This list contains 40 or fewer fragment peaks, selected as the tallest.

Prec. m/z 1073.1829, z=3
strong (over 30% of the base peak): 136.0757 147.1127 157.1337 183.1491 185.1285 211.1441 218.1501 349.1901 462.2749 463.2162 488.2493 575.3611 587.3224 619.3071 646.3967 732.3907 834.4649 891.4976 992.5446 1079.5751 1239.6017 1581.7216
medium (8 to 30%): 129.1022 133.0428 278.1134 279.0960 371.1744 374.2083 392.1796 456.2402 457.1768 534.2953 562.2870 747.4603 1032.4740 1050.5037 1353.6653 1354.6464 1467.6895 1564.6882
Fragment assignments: y1 = 147.11, y2 = 218.15, y3 = 349.19, y4 = 462.27, y5 = 575.36, y6 = 646.40, y8 = 834.46, y9 = 891.50, y10 = 992.54, y11 = 1079.58, y12 = 1239.60, y13 = 1353.67, y14 = 1467.69, y15 = 1581.72, b2 = 185.13, b4 = 463.22, b5 = 562.29, b6 = 619.31, b7 = 732.39, b10 = 1050.50, y1-H2O = 129.10, b10-H2O = 1032.47, a2 = 157.13, a5 = 534.30, internal-PI-CO = 183.15, internal-PI = 211.14, internal-YN = 278.11, internal-YD = 279.10, internal-C(+57.02)PI = 371.17, internal-PIY = 374.21, internal-LYD = 392.18, internal-PIYN = 488.25, internal-PIYNV = 587.32, immonium C(cam) = 133.04, immonium Y = 136.08
Candidate: ALYDVGLTGC(+57.02)PIYNVNNNC(+57.02)STGSTALLMAK (confidence 0.99)
Molecular formula: C137H221N37O46S3; Monoisotopic mass: 3216.5254 Da; Mass error: +0.5 ppm; Species: Apis mellifera; Measured neutral mass: 3216.527 Da; Order taken from the database: A1-L2, Y3-D4, T8-C10, P11-V15, S23-T24

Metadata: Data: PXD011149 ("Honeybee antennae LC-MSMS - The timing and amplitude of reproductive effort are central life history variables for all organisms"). Taxon: Apis mellifera. Proteins were cut into peptides with trypsin. Spectrometer: Q Exactive.